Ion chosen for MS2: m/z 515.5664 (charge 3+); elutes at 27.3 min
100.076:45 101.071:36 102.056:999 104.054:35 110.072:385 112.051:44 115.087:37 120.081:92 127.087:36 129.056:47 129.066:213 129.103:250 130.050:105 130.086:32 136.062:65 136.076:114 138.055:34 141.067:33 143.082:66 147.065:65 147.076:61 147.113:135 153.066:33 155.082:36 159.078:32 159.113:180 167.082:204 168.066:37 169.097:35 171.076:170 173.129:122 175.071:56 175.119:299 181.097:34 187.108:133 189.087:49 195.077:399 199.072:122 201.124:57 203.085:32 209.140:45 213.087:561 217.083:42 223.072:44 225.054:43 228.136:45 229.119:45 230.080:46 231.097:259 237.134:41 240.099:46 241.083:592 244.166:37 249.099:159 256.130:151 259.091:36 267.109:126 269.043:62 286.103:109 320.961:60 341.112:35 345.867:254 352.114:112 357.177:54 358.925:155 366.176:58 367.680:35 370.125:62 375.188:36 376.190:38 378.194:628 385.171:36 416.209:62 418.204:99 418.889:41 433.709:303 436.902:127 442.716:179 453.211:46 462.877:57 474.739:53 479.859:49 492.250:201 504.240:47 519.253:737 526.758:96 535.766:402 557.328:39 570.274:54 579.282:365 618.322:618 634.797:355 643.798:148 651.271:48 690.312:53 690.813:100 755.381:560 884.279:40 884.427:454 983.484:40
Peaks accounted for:
102.056  a1
519.253  y4
378.194  y6^2+
618.322  y5
241.083  b2-18
755.381  y6
884.427  y7
535.766  y9^2+
110.072  imm(H)
579.282  y10^2+
634.797  y11-18^2+
433.709  y7-18^2+
175.119  y1
231.097  a2
492.250  y8^2+
159.113  SV-28 internal
442.716  y7^2+
249.099  EH-18 internal
643.798  y11^2+
187.108  SV internal
267.109  EH internal
199.072  ES-18 internal
173.129  VT-28 internal
418.204  y3
526.758  y9-18^2+
370.125  b3-18
147.076  SS-28 internal
366.176  VEH internal
201.124  VT internal
175.071  SS internal
570.274  y10-18^2+
189.087  ES-28 internal
453.211  SVEH internal
229.119  VE internal
209.140  HV-28 internal
217.083  ES internal
237.134  HV internal
983.484  y8
259.091  b2
169.097  SV-18 internal
Leading candidate: EEESSVEHVTNER - 99%
Calculated monoisotopic mass: 1543.6750 Da
Matched intensity: 64%
Backbone bonds with an ion: 10 of 12
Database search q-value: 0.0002
Observed mass: 1543.677 Da
Order taken from the database: N11-E12

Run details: Sample: Drosophila melanogaster. Proteins were proteolysed with trypsin. MS2 spectra: HCD, acquired on Q Exactive.